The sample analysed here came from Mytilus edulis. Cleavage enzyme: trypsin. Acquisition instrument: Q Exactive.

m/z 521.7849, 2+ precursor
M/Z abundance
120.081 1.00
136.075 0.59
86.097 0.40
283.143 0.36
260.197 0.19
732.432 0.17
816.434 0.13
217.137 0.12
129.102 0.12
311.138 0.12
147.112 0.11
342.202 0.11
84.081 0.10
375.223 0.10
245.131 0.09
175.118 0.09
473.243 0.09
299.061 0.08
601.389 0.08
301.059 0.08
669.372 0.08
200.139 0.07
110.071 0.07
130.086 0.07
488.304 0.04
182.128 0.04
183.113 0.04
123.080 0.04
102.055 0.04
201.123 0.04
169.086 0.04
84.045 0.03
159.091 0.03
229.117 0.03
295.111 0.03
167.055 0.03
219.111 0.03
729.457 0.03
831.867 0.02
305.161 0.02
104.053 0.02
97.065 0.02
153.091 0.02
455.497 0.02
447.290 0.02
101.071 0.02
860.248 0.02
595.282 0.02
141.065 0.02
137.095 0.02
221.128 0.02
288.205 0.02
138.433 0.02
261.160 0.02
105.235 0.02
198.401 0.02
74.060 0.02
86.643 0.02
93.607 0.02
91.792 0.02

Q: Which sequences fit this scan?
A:
1. FYMILDLK: firm, 99%

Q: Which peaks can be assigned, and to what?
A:
84.08  imm(K-NH3)
86.10  imm(L/I)
104.05  imm(M)
120.08  imm(F)
129.10  y_1-H2O
130.09  y_1-NH3
136.08  imm(Y)
147.11  y_1
201.12  internal LD-CO
217.14  internal MI-CO
229.12  internal LD
245.13  internal MI
260.20  y_2
283.14  a_2
295.11  internal YM
311.14  b_2
342.20  internal ILD
375.22  y_3
473.24  internal MILD
488.30  y_4
601.39  y_5
732.43  y_6